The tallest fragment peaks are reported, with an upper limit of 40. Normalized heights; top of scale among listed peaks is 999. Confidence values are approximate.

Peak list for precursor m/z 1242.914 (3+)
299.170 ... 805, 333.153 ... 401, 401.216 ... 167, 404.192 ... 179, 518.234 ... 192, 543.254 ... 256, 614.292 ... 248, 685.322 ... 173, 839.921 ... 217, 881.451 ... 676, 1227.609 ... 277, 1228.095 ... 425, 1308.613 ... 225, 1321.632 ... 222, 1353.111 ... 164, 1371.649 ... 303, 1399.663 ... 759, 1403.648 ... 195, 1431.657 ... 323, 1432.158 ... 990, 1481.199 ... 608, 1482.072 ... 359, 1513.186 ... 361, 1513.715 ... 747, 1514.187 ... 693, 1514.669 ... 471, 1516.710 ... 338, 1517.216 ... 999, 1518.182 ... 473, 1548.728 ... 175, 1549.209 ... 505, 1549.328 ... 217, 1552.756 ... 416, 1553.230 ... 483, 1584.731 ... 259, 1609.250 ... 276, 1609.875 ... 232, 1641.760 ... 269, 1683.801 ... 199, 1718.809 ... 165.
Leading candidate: INAFNAAYGTE[Carbamidomethyl]SC[Carbamidomethyl]VM[Oxidation]SFIVNRPSNEPGFYLER 30%
Precursor neutral mass: 3725.720 Da
Assigned peaks: 299.170 [b3+]; 333.153 [NAF internal]; 404.192 [AFNA internal]; 543.254 [b5-NH3+]; 614.292 [b6-NH3+]; 685.322 [b7-NH3+]; 881.451 [y7+]; 1308.613 [y11+]; 1399.663 [y24-CH4SO++]; 1431.657 [y24++]; 1432.158 [y24++ isotope]; 1513.186 [y25++]

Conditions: Derived from Phaeodactylum tricornutum. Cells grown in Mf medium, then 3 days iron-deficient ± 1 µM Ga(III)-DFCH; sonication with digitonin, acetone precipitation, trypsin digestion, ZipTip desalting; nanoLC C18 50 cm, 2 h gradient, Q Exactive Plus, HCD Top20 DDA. Experimental condition: material: cells. Protease: trypsin. Instrument of acquisition: Q Exactive Plus.